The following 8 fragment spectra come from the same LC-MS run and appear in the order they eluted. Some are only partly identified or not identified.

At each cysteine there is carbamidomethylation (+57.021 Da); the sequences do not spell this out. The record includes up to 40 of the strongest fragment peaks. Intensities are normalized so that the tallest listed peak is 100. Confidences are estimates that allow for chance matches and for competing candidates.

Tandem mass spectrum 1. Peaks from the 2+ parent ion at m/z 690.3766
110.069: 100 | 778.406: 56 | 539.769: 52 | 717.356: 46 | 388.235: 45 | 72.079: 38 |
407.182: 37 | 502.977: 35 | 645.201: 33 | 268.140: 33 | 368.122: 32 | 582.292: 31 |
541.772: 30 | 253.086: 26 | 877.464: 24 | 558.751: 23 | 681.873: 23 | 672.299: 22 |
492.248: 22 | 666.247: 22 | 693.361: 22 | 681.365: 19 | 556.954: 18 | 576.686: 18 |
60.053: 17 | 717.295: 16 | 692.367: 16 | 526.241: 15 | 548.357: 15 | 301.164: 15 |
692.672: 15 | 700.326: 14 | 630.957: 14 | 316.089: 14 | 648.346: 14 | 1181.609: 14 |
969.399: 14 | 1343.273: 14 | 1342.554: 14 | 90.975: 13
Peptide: VVVIHDDVN[+0.9840]GRR, firm, 98%
Share of listed intensity explained: 44%
Protein's organism: Haloferax mediterranei
Observed mass: 1378.739 Da
Identified fragments: imm. V 72.08, imm. H 110.07, y3 388.24, y9²⁺ 541.77, b5 548.36, y10-H2O²⁺ 582.29, precursor-H2O²⁺ 681.37, precursor-NH3²⁺ 681.87, y6-NH3 700.33, y6 717.36, b7 778.41, b8 877.46, y10 1181.61

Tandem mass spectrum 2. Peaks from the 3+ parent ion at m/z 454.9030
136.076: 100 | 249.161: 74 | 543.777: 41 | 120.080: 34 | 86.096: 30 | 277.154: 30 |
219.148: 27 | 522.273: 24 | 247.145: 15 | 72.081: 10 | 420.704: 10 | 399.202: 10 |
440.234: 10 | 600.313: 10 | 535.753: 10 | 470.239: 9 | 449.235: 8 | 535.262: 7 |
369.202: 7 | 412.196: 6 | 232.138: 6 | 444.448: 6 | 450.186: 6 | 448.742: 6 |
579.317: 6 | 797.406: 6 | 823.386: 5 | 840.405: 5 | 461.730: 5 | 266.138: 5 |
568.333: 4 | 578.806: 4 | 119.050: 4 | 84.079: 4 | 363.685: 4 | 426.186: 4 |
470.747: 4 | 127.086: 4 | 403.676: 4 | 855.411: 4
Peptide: YLFVNDK[+43.0058]AHGR, tentative, 50%
Observed mass: 1361.687 Da
Identified fragments: imm. V 72.08, imm. L/I 86.10, imm. F 120.08, imm. Y 136.08, int FV-CO 219.15, y2 232.14, int FV 247.15, a2 249.16, b2 277.15, y6²⁺ 363.69, y3 369.20, y7-NH3²⁺ 412.20, y7²⁺ 420.70, y4 440.23, y8-NH3²⁺ 461.73, y8²⁺ 470.24, y9-NH3²⁺ 535.26, y9²⁺ 543.78, y10²⁺ 600.31, y7-NH3 823.39, y7 840.41

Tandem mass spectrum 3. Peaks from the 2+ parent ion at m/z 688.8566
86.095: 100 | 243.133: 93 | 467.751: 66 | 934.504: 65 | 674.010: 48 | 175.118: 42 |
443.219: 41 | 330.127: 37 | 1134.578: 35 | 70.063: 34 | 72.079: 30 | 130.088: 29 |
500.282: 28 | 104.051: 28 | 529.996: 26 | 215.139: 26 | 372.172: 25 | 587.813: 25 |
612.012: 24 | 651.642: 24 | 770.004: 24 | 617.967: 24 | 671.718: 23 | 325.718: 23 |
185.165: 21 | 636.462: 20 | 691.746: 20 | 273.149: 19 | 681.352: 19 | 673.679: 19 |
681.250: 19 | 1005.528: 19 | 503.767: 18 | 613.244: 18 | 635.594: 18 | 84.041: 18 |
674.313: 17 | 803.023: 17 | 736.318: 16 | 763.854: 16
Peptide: IEEAPFATLTQ[+0.9840]R, tentative, 50%
Observed mass: 1375.699 Da
Identified fragments: imm. P 70.06, imm. L/I 86.10, y1 175.12, a2 215.14, b2 243.13, int EEA 330.13, b3 372.17, b4 443.22, y8²⁺ 467.75, y4-H2O 500.28, y8 934.50, y9 1005.53, y10 1134.58

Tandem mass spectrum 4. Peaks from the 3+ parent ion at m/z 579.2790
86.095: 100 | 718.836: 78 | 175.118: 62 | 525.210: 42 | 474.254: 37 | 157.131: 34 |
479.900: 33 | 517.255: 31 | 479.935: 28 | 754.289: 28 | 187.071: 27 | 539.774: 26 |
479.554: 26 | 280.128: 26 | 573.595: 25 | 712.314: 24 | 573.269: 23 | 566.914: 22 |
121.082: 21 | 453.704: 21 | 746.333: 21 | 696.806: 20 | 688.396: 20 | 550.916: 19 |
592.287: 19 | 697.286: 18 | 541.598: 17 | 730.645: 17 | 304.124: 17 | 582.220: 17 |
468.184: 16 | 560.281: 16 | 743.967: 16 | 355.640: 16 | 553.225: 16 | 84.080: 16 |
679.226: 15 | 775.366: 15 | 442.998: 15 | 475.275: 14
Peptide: DALPEDQQLTLEVAR plus a calcium ion in place of two protons (+37.947 Da), site not determined, tentative, 40%
Observed mass: 1734.815 Da
Identified fragments: imm. L/I 86.10, y1 175.12, b2 187.07, y13³⁺ 517.26, precursor-H2O³⁺ 573.27, precursor-NH3³⁺ 573.60, b6 679.23, y6 688.40, y12²⁺ 718.84, y13²⁺ 775.37

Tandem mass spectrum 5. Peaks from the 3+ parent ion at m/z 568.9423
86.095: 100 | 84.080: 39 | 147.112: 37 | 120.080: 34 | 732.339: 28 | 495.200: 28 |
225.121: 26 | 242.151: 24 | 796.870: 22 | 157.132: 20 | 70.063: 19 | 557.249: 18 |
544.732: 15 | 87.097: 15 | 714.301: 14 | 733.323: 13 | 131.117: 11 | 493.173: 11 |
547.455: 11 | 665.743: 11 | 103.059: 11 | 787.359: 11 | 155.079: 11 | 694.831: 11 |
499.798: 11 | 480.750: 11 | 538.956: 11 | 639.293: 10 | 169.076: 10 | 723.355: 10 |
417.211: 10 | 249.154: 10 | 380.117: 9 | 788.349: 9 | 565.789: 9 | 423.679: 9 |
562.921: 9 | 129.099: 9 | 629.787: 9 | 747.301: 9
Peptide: unassigned
Observed mass: 1703.805 Da

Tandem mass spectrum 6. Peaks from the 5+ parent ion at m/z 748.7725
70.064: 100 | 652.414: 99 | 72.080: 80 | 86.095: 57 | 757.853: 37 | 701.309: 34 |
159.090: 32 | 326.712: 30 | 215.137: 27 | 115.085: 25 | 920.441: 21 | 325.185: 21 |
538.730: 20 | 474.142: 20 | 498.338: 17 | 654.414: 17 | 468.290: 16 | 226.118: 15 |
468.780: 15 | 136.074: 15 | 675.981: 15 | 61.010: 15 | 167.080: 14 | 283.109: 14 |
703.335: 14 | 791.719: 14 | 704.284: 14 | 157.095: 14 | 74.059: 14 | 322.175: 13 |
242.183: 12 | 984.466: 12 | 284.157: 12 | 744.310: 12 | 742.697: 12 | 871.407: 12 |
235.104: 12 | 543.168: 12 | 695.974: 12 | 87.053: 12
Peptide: HAVHPGESM[+15.9949]GGPVELPQVWAFSADDGDPSVPGPILR at M+2, tentative, 50%
Observed mass: 3738.826 Da (M+2 peak)
Identified fragments: imm. P 70.06, imm. V 72.08, imm. L/I 86.10, imm. W 159.09, int PQ 226.12, int PSV 284.16, int PQV 325.19, y6²⁺ 326.71, y9²⁺ 468.29, y4 498.34, b11²⁺ 538.73, y6 652.41, b14²⁺ 701.31, b15²⁺ 757.85

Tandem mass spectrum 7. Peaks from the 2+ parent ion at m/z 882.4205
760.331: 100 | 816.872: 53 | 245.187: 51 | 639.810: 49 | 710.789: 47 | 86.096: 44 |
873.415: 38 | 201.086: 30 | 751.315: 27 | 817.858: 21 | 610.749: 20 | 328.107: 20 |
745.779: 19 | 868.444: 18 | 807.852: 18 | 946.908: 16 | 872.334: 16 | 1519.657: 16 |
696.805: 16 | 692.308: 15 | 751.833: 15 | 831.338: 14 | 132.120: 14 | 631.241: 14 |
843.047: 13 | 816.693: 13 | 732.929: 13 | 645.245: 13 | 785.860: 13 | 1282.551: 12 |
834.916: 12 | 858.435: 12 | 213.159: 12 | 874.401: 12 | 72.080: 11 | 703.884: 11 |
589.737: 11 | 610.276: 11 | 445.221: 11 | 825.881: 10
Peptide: EAGLDPDAIEEELVIL, carrying a calcium ion in place of two protons (+37.947 Da) at an undetermined site, tentative, 40%
Observed mass: 1762.826 Da
Identified fragments: imm. V 72.08, imm. L/I 86.10, b2 201.09, y2 245.19, precursor-H2O²⁺ 873.42, b14 1519.66

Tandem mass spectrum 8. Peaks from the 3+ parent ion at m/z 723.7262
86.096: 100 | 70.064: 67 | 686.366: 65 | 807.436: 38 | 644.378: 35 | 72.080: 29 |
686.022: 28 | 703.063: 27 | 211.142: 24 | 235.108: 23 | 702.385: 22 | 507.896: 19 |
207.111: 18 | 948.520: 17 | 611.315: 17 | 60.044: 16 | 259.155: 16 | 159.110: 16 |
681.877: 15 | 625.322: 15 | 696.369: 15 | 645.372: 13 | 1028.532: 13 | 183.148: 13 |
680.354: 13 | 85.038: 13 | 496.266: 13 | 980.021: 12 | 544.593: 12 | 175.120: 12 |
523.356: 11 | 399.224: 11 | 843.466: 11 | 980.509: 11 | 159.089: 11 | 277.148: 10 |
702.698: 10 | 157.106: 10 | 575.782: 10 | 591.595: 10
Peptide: LPGDTLM[+15.9949]ILGTVIYAADLVR with a sodium ion in place of a proton (+21.982 Da); the site is not settled, tentative, 40%
Observed mass: 2168.157 Da
Identified fragments: imm. P 70.06, imm. V 72.08, imm. L/I 86.10, y1 175.12, a2 183.15, b2 211.14, int YA 235.11, int ADLV 399.22, y6 644.38, y7 807.44, y18²⁺ 980.02, y19²⁺ 1028.53

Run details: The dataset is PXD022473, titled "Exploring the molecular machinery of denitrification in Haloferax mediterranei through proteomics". The analysed material came from Haloferax mediterranei ATCC 33500. Conditions of this sample: strain: R-4 (ATCC 33500); material: membrane fraction (detergent micelles); genotype: wild type; treatment: anaerobic with 50 mM nitrate (denitrifying); time: 6 days anaerobic incubation; medium: 20% salt water with 0.5% yeast extract; extract: Triton X-100 solubilised membrane proteins; method: reversed-phase peptide LC, positive ESI QTOF, Auto MS/MS. Protein cleavage by trypsin. Fragmentation was carried out by CID.